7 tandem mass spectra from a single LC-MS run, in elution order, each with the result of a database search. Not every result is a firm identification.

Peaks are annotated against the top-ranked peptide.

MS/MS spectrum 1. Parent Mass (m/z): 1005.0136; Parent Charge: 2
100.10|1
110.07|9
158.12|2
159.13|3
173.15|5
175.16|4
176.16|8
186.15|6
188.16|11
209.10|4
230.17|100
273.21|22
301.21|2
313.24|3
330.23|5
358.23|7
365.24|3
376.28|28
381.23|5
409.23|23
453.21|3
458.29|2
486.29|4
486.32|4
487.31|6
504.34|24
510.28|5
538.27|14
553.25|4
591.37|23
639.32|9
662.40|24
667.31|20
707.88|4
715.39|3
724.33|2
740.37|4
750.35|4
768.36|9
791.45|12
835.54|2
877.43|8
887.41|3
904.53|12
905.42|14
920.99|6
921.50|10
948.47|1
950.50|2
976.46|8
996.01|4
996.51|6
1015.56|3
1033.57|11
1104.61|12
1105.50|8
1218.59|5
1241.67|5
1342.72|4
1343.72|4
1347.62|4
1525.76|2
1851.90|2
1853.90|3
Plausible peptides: no confident match

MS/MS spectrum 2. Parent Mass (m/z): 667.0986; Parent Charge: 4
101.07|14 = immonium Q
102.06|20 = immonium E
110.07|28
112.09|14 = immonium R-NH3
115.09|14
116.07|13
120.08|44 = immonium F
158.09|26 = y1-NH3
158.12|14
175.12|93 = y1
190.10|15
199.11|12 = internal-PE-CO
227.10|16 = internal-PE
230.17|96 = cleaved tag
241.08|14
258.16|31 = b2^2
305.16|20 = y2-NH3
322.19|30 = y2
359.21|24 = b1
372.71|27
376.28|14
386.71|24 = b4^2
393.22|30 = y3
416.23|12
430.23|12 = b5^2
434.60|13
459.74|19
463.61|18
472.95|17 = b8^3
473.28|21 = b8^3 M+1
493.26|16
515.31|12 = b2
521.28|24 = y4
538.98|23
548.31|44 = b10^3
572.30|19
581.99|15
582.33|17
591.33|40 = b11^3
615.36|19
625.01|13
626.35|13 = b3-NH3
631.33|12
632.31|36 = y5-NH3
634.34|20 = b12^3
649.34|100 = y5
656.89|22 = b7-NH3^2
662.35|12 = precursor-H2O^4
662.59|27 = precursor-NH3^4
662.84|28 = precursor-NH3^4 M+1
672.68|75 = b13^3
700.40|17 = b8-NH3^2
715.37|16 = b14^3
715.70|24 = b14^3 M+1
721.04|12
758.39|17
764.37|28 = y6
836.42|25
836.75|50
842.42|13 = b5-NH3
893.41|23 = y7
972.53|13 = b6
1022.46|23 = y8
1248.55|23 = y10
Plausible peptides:
1. [TMT6plex]-ERQESLK[TMT6plex]SPEEEDQQAFR isolated at M+1 (99%)
Chemical formula: C107[13C]8H184N30[15N]2O40
Matched intensity: 73%
Taxon: Mus musculus

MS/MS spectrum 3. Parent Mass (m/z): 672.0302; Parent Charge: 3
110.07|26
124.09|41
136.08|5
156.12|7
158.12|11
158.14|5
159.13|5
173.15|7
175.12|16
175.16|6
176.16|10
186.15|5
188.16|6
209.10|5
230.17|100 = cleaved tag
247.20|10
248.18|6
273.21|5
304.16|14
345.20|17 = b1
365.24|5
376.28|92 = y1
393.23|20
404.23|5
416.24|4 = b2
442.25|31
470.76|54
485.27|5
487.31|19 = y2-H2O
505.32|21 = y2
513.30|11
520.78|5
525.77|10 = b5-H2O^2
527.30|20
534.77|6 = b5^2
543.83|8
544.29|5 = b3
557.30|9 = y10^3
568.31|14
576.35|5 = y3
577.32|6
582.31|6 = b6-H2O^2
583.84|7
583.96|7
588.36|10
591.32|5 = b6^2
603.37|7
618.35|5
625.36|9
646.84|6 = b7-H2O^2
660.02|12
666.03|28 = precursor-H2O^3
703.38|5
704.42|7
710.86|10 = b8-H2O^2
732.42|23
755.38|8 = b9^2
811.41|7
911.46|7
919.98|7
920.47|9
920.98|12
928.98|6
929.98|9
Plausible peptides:
1. [TMT6plex]-DAQEK[TMT6plex]LEQAEK[TMT6plex] + a calcium ion in place of two protons (+37.947 Da) (site open) (90%)
Taxon: Mus musculus

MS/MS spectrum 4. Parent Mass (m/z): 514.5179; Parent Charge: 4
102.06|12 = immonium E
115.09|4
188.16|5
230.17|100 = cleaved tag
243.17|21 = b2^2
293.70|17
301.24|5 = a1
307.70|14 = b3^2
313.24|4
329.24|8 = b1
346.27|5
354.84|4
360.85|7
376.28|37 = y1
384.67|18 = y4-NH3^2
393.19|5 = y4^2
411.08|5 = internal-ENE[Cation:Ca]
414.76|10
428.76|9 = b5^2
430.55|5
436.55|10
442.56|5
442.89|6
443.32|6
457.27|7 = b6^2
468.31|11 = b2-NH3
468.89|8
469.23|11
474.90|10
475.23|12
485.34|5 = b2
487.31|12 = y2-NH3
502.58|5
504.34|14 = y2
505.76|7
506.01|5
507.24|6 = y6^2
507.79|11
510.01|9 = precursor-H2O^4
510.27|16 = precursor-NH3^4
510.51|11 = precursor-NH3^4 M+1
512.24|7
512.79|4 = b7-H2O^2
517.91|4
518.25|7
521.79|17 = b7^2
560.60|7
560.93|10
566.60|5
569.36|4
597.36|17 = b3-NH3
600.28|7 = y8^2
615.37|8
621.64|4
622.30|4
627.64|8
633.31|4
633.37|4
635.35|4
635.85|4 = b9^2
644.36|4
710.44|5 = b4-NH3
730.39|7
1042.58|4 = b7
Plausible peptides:
1. [TMT6plex]-VRELEGEVENEQK[TMT6plex] plus a calcium ion in place of two protons (+37.947 Da), site not determined (90%)

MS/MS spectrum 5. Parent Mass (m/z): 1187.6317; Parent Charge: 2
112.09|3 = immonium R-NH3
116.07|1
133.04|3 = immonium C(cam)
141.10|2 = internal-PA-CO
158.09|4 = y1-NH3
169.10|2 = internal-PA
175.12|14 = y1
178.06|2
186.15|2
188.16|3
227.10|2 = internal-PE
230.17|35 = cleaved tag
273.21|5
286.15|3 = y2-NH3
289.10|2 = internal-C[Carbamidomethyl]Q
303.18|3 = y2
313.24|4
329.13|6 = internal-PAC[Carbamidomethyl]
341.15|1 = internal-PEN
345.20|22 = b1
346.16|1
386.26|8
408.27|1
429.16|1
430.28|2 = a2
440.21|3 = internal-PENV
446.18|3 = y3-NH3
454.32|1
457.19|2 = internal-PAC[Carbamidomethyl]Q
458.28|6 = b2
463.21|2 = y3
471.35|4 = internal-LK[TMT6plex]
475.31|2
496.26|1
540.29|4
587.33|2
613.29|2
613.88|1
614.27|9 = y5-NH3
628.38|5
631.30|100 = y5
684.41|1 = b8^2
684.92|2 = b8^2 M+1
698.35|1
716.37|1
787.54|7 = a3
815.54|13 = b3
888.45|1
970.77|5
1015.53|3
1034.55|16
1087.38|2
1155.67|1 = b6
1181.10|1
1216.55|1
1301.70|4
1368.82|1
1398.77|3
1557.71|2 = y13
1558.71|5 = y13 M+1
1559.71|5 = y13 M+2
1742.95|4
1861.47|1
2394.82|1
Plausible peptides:
1. [TMT6plex]-DLK[TMT6plex]PENVLVC[Carbamidomethyl]DPAC[Carbamidomethyl]QR isolated at M+2 (85%)
2. [TMT6plex]-DLK[TMT6plex]PEN[Deamidated]VLVC[Carbamidomethyl]DPAC[Carbamidomethyl]QR isolated at M+1 (10%)
Chemical formula: C95[13C]8H172N26[15N]2O31S2
Matched intensity: 74%
Taxon: Mus musculus

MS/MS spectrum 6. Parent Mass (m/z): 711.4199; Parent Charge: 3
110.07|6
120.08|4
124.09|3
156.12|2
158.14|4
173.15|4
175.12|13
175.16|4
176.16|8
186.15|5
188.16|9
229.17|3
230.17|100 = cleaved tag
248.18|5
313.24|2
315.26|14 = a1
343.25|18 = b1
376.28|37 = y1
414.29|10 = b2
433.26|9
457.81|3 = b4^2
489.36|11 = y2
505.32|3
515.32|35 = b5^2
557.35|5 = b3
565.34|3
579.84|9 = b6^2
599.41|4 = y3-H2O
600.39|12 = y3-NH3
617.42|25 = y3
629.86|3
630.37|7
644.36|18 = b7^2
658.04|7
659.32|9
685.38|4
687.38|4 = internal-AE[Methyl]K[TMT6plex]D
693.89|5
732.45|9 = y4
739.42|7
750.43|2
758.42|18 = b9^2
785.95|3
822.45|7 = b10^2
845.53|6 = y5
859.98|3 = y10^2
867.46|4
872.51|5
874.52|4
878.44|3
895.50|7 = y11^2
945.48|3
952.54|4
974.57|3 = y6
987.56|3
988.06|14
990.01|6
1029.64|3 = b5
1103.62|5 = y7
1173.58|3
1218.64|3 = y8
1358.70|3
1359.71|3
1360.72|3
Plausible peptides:
1. [TMT6plex]-IAE[Methyl]K[TMT6plex]DEEIDQLK[TMT6plex] (90%)
Chemical formula: C86[13C]12H165N18[15N]3O30
Error: +1.6 ppm
Matched intensity: 66%

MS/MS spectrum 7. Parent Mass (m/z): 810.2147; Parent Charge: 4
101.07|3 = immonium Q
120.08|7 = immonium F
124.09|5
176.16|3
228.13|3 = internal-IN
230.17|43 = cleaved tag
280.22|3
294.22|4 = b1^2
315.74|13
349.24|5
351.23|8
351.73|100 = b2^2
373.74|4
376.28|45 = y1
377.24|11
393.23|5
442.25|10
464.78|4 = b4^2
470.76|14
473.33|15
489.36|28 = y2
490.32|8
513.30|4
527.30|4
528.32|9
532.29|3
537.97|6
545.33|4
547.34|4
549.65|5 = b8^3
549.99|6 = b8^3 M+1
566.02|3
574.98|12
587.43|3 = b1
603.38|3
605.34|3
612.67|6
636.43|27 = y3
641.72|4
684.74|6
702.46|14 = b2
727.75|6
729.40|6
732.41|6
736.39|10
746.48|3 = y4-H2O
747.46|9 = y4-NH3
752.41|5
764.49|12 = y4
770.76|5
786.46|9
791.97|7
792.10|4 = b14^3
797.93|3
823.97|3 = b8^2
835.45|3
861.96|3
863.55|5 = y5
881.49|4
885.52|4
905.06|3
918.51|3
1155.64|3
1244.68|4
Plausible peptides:
1. [TMT6plex]-K[TMT6plex]DPEM[Oxidation]VK[TMT6plex]DIINEEEVQFLK[TMT6plex] isolated at M+1 (95%)
Chemical formula: C134[13C]16H246N28[15N]4O43S
Matched intensity: 56%
Taxon: Mus musculus

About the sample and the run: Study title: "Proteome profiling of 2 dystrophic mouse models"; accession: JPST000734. Species of origin: Mus musculus. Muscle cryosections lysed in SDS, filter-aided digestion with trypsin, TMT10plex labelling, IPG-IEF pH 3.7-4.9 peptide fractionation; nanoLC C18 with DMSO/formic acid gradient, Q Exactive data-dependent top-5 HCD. Sample conditions: strain: C57BL/6 background; material: tibialis anterior muscle; health: mixed: healthy and Duchenne muscular dystrophy models; time: 16 weeks of age; multiplexed genotypes: wild type, mdx, mdx52 (3 mice each); fraction: IEF fraction 43. The digesting enzyme was trypsin. The mass spectrometer used was Q Exactive, with HCD as the fragmentation method.